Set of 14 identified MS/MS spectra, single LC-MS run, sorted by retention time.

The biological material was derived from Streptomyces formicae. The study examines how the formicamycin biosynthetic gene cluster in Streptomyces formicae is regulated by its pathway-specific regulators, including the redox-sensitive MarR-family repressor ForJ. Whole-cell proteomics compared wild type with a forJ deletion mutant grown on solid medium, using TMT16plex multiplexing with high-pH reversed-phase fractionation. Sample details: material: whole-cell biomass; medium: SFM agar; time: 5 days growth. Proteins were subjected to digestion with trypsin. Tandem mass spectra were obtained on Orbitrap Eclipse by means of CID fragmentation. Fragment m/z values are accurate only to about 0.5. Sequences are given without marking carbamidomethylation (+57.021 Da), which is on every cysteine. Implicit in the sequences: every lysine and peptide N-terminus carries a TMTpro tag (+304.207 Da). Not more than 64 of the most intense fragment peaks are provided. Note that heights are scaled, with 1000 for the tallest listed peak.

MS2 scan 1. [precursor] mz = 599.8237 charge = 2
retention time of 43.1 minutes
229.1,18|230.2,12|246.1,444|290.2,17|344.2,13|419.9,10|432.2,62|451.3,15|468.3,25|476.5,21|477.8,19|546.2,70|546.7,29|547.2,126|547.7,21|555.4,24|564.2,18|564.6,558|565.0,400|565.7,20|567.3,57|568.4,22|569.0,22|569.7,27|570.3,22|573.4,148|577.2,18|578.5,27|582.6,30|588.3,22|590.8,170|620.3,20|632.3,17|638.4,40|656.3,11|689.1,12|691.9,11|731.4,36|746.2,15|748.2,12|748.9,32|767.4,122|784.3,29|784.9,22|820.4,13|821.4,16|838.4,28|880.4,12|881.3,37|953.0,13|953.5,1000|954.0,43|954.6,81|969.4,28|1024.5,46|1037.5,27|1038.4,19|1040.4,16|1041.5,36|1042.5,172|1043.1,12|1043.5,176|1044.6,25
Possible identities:
  YVAEADAR: 0.99
Modifications: only the fixed ones | Calculated mass: 1197.6314 Da | Mass error: +1.2 ppm | Explained intensity: 44% | Taxon: Streptomyces formicae
Ion assignments:
246.1: y2
432.2: y4
468.3: b1
567.3: b2
568.4: b2+i
590.8: precursor-H2O²⁺
620.3: b3-H2O
638.4: b3
731.4: y7
767.4: b4
838.4: b5
953.5: b6
1024.5: b7

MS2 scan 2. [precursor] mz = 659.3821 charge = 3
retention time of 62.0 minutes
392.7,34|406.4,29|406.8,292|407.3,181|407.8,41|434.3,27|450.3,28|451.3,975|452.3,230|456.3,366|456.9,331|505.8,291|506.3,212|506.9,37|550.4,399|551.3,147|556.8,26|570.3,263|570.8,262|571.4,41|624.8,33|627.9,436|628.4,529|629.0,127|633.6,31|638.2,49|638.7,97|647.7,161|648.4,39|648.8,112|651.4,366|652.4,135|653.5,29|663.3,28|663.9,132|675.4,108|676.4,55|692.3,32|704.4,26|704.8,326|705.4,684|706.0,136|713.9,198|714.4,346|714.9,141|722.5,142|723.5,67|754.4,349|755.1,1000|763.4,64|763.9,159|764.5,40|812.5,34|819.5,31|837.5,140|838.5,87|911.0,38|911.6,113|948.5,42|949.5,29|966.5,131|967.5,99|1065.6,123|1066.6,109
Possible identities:
  ELGAHVVEDATVK: 0.99
Modifications: only the fixed ones | Calculated mass: 1975.1235 Da | Mass error: +0.5 ppm | Explained intensity: 54% | Taxon: Streptomyces formicae
Ion assignments:
406.8: b5²⁺
451.3: y1
452.3: y1+i
456.3: b6²⁺
505.8: b7²⁺
550.4: y2
551.3: y2+i
570.3: b8²⁺
627.9: b9²⁺
651.4: y3
652.4: y3+i
663.3: b10²⁺
675.4: b4
676.4: b4+i
704.4: y4-H2O
704.8: b11-H2O²⁺
714.4: b11²⁺
722.5: y4
723.5: y4+i
754.4: b12-H2O²⁺
812.5: b5
819.5: y5-H2O
837.5: y5
838.5: y5+i
911.6: b6
948.5: y6-H2O
966.5: y6
967.5: y6+i
1065.6: y7

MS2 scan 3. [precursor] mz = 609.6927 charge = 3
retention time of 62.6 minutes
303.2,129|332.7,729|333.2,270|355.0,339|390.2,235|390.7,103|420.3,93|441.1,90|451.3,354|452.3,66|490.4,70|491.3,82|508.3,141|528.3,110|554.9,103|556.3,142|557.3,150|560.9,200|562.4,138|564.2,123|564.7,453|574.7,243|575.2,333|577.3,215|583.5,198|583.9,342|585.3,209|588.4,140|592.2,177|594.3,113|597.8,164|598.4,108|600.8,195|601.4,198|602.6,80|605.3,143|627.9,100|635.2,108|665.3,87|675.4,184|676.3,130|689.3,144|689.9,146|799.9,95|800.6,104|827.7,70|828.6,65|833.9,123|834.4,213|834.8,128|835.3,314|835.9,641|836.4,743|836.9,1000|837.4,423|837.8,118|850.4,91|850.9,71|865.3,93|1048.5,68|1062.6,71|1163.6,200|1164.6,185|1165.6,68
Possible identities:
  GEAIPYIDGKR: 0.90
Modifications: only the fixed ones | Calculated mass: 1826.0547 Da | Mass error: +0.8 ppm | Explained intensity: 17% | Taxon: Streptomyces formicae
Ion assignments:
332.7: y3²⁺
390.2: y4²⁺
491.3: b2
528.3: y6²⁺
562.4: b3
577.3: y7²⁺
675.4: b4
1048.5: b7
1163.6: b8
1164.6: b8+i

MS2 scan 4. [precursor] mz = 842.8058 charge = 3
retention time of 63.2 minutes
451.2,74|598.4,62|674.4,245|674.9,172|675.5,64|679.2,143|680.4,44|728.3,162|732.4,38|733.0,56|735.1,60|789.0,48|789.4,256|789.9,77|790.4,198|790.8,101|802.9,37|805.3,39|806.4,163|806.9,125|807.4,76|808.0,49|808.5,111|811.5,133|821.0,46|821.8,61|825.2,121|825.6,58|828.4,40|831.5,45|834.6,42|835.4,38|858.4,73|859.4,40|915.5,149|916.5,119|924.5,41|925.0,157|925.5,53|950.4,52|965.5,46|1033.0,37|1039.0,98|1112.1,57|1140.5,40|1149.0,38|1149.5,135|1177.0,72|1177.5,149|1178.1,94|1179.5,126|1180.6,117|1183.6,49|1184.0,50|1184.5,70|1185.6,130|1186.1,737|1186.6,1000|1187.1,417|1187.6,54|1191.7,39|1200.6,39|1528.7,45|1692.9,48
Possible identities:
  SATDATVNDKGPYFK: 0.99
Modifications: only the fixed ones | Calculated mass: 2525.3947 Da | Mass error: +0.3 ppm | Explained intensity: 24% | Taxon: Streptomyces formicae
Ion assignments:
451.2: y1
598.4: y2
674.4: y6²⁺
679.2: b4
680.4: b4+i
789.4: y8²⁺
806.4: b10²⁺
858.4: y4
859.4: y4+i
915.5: y5
925.0: y11²⁺
950.4: b7
1039.0: b14²⁺
1179.5: b9
1180.6: b9+i

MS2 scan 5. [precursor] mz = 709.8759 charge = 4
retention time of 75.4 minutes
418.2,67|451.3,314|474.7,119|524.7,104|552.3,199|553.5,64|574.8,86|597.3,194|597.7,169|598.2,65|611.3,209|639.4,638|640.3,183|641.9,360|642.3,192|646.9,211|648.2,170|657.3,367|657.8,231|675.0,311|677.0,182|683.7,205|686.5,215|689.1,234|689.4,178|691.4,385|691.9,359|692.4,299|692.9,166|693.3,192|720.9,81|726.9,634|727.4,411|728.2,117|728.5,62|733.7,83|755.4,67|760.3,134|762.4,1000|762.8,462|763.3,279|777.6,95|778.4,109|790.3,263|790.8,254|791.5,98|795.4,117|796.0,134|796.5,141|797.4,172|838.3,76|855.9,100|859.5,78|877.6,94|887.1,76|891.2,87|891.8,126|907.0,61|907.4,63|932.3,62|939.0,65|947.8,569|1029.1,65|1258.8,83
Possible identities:
  NSIASGITYAVAAGNESTDASTK: 0.90
Modifications: only the fixed ones | Calculated mass: 2835.4747 Da | Mass error: -0.1 ppm | Explained intensity: 35% | Taxon: Streptomyces formicae
Ion assignments:
451.3: y1
552.3: y2
553.5: y2+i
639.4: y3
640.3: y3+i
641.9: b10²⁺
657.3: y10²⁺
691.4: b11²⁺
726.9: b12²⁺
762.4: b13²⁺
777.6: b5 or y13²⁺
790.8: b14²⁺

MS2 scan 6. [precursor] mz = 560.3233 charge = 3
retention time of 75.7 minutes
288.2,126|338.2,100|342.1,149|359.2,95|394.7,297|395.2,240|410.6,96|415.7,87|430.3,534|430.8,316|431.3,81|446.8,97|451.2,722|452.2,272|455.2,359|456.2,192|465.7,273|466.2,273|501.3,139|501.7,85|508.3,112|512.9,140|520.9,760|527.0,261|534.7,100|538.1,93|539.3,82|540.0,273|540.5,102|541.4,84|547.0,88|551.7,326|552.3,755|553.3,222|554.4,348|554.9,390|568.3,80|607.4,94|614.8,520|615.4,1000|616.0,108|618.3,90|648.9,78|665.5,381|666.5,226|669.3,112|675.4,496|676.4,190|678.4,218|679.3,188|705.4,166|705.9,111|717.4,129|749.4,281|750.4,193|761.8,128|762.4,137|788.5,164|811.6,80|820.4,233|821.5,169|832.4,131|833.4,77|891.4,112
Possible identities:
  LADALAAAARPPHT: 0.99
Modifications: only the fixed ones | Calculated mass: 1677.9487 Da | Mass error: -0.4 ppm | Explained intensity: 37% | Taxon: Streptomyces formicae
Ion assignments:
410.6: y8²⁺
451.2: y4
452.2: y4+i
465.7: b7²⁺
501.3: b8²⁺
520.9: b13³⁺
554.4: precursor-H2O³⁺
607.4: y5
615.4: b10²⁺
675.4: b4
676.4: b4+i
678.4: y6
749.4: y7
788.5: b5
820.4: y8
891.4: y9

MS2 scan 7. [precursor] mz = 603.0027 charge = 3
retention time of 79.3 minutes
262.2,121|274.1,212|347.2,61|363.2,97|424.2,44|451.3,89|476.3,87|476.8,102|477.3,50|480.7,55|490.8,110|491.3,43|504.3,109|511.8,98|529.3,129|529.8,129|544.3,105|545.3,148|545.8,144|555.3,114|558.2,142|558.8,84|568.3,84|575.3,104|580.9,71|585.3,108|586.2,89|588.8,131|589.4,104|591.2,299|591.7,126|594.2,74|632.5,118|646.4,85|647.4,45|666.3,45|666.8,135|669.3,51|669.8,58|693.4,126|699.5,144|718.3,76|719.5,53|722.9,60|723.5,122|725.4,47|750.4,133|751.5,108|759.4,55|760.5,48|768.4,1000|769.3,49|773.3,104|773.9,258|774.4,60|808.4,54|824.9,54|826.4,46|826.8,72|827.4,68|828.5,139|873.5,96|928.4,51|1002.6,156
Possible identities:
  VM(ox)AAGPLELELTSR: 0.90
Modifications: oxidation on M2 | Calculated mass: 1805.9882 Da | Mass error: -1.1 ppm | Explained intensity: 20% | Taxon: Streptomyces formicae
Ion assignments:
262.2: y2
363.2: y3
476.3: y4
529.8: y9²⁺
545.3: b8²⁺
558.2: y10²⁺
666.3: b10²⁺
693.4: b4
718.3: y6
722.9: b11²⁺
750.4: b5
773.9: b12²⁺

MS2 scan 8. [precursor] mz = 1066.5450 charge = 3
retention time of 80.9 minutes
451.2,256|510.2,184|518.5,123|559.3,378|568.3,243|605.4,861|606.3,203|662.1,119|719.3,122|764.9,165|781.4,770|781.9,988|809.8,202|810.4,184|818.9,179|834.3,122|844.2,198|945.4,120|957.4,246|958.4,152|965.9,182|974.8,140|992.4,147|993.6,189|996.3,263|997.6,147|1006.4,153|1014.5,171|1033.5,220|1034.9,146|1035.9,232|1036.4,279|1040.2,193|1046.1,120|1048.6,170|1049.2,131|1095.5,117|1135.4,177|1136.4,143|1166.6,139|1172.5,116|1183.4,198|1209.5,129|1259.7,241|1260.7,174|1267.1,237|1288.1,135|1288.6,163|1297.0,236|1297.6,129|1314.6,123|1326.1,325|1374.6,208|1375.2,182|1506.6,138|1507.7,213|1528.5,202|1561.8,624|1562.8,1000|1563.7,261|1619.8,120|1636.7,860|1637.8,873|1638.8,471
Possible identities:
  APADFETVDADSIPANM(ox)EGLDIGPK: 0.90
Modifications: oxidation on M17 | Calculated mass: 3196.6095 Da | Mass error: +1.1 ppm | Explained intensity: 41% | Taxon: Streptomyces formicae
Ion assignments:
451.2: y1
605.4: y3
606.3: y3+i
781.9: y12²⁺
809.8: b13-H2O²⁺
818.9: b13²⁺
1033.5: b17²⁺
1036.4: b7
1135.4: b8
1136.4: b8+i
1288.1: b22-H2O²⁺
1297.0: b22²⁺
1326.1: b23²⁺
1374.6: b24²⁺
1561.8: y12
1636.7: b13
1637.8: b13+i

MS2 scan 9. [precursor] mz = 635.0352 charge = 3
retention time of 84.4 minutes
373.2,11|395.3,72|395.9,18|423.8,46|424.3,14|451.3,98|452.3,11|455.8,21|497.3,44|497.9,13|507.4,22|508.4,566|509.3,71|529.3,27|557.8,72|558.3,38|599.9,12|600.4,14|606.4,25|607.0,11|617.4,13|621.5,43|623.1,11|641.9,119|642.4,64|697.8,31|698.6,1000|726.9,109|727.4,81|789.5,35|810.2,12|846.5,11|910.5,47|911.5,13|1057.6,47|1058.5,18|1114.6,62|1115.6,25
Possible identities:
  SFNTGVFGPALGK: 0.99
Modifications: only the fixed ones | Calculated mass: 1902.0860 Da | Mass error: -1.2 ppm | Explained intensity: 87% | Taxon: Streptomyces formicae
Ion assignments:
395.3: y5²⁺
423.8: y6²⁺
451.3: y1
452.3: y1+i
455.8: b6²⁺
497.3: y7²⁺
508.4: y2
509.3: y2+i
529.3: b7²⁺
557.8: b8²⁺
606.4: b9²⁺
621.5: y3
641.9: b10²⁺
698.6: b11²⁺
726.9: b12²⁺
789.5: y5
910.5: b6
911.5: b6+i
1057.6: b7
1058.5: b7+i
1114.6: b8
1115.6: b8+i

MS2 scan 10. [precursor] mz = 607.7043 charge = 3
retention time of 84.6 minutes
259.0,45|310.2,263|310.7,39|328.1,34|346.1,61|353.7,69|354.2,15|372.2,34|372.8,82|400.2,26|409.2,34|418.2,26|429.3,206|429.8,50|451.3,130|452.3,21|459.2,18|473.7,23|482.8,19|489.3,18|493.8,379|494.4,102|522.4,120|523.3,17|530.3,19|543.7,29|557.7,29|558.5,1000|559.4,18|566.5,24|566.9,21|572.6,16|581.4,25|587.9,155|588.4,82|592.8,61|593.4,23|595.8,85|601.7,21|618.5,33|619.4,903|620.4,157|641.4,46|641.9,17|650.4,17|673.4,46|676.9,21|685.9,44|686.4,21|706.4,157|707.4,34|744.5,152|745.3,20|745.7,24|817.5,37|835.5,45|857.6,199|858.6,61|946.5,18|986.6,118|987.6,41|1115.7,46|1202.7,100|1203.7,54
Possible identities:
  LALAALEESPAK: 0.99
Modifications: only the fixed ones | Calculated mass: 1820.0904 Da | Mass error: +0.3 ppm | Explained intensity: 79% | Taxon: Streptomyces formicae
Ion assignments:
310.2: y3²⁺
353.7: y4²⁺
372.8: b5²⁺
429.3: b6²⁺
451.3: y1
452.3: y1+i
473.7: y6-H2O²⁺
489.3: b2
493.8: b7²⁺
522.4: y2
523.3: y2+i
558.5: b8²⁺
619.4: y3
620.4: y3+i
641.4: b10-H2O²⁺
673.4: b4
676.9: b11-H2O²⁺
685.9: b11²⁺
706.4: y4
707.4: y4+i
744.5: b5
745.3: b5+i
817.5: y5-H2O
835.5: y5
857.6: b6
858.6: b6+i
986.6: b7
987.6: b7+i
1115.7: b8
1202.7: b9
1203.7: b9+i

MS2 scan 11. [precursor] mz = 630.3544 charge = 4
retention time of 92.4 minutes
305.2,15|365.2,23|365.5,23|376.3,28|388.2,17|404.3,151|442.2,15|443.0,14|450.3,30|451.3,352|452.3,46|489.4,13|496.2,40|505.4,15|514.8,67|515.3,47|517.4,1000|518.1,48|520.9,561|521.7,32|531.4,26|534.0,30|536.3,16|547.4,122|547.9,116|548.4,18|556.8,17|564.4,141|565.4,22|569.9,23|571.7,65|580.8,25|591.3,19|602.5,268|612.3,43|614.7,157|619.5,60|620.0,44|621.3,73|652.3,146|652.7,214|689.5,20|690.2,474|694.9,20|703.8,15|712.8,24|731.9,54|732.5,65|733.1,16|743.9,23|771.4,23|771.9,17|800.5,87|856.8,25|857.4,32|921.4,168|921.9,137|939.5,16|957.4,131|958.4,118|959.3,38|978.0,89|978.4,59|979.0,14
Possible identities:
  SCFYRPQNELLELLK: 0.90
Modifications: only the fixed ones | Calculated mass: 2517.3911 Da | Mass error: -1.0 ppm | Explained intensity: 18% | Taxon: Streptomyces formicae
Ion assignments:
451.3: y1
452.3: y1+i
547.4: y2-NH3 or y11-H2O³⁺
564.4: y2
565.4: y2+i
743.9: b9²⁺
800.5: b10²⁺
921.4: b12²⁺
978.0: b13²⁺

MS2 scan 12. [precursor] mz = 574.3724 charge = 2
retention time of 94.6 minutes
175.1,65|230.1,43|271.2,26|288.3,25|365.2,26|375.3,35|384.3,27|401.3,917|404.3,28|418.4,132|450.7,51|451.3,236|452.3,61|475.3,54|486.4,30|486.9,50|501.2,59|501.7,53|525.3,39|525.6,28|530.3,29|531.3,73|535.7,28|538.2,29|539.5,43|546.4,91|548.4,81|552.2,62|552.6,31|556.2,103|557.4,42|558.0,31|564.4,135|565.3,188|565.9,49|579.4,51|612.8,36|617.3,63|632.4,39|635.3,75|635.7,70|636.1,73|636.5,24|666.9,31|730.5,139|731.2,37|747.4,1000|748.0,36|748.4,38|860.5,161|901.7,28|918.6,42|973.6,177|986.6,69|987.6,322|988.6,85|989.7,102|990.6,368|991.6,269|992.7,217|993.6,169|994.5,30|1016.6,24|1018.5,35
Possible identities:
  LLTDLLR: 0.99
Modifications: only the fixed ones | Calculated mass: 1146.7297 Da | Mass error: +0.5 ppm | Explained intensity: 45% | Taxon: Streptomyces formicae
Ion assignments:
175.1: y1
271.2: y2-NH3
288.3: y2
384.3: y3-NH3
401.3: y3
418.4: b1
531.3: b2
565.3: precursor-H2O²⁺
617.3: y5
632.4: b3
730.5: y6
747.4: b4
860.5: b5
973.6: b6

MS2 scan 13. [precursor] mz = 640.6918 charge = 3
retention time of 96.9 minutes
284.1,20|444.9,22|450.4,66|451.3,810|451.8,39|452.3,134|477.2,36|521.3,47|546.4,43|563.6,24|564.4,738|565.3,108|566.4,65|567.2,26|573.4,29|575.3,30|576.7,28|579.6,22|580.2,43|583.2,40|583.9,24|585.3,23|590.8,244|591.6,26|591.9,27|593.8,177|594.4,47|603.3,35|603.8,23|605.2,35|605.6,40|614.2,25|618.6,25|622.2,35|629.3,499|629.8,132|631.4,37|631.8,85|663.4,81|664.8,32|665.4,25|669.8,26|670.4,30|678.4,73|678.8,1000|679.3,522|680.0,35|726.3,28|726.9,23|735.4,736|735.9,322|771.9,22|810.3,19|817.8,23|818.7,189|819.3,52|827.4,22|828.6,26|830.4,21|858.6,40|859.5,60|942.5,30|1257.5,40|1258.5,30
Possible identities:
  FDFLDDEAVLK: 0.99
Modifications: only the fixed ones | Calculated mass: 1919.0537 Da | Mass error: -0.1 ppm | Explained intensity: 58% | Taxon: Streptomyces formicae
Ion assignments:
451.3: y1
546.4: y2-H2O
564.4: y2
565.3: y2+i
593.8: b7²⁺
603.8: y8²⁺
629.3: b8²⁺
663.4: y3
678.8: b9²⁺
735.4: b10²⁺ or y10²⁺
827.4: b4
942.5: b5
1257.5: b8
1258.5: b8+i

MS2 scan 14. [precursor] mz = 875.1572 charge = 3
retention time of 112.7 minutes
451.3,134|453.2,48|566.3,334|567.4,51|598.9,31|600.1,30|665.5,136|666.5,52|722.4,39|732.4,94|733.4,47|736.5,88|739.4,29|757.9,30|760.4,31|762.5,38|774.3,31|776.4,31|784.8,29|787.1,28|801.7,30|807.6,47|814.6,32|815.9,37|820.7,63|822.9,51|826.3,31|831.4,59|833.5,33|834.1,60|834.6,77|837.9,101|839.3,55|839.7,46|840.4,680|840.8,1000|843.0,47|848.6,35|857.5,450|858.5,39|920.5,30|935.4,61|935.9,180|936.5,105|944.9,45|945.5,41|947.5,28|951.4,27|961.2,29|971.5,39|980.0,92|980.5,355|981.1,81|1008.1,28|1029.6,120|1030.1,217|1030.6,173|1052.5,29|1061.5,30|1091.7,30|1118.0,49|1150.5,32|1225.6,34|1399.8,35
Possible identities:
  GAWLPLACILNCTLAVDK: 0.90
Modifications: only the fixed ones | Calculated mass: 2622.4523 Da | Mass error: -1.0 ppm | Explained intensity: 28% | Taxon: Streptomyces formicae
Ion assignments:
451.3: y1
566.3: y2
567.4: y2+i
665.5: y3
666.5: y3+i
732.4: b4
733.4: b4+i
736.5: y4
837.9: b12²⁺
935.9: b14-H2O²⁺ or b14-NH3²⁺
980.5: b15²⁺
1029.6: b16²⁺
1399.8: b10